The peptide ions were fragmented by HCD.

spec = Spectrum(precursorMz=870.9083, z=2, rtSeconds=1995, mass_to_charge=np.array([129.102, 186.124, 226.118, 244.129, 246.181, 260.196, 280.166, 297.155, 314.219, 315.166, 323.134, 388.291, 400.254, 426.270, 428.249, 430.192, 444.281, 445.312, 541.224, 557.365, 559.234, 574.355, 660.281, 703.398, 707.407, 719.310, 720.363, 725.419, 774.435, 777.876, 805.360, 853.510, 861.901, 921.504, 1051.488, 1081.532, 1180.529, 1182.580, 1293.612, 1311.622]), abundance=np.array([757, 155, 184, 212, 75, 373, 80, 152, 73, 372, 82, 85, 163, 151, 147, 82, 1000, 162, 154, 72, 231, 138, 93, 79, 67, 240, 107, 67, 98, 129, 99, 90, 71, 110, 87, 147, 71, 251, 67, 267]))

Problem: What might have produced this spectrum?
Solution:
  ADDKETC(cam)FAEEGKKL 0.99

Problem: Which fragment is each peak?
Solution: y2 260.196, int EGK 315.166, y11 1311.622, y10 1182.580, b5 559.234, y4 445.312, b5-H2O 541.224, int EGK-H2O 297.155, y9 1081.532, y5 574.355, y13(2+) 777.876, y8 921.504, y12(2+) 720.363, b14(2+) 805.360, y7 774.435, b6 660.281, y3 388.291, b4 430.192, y6 703.398, int GKK 314.219, precursor-H2O(2+) 861.901, y11-H2O 1293.612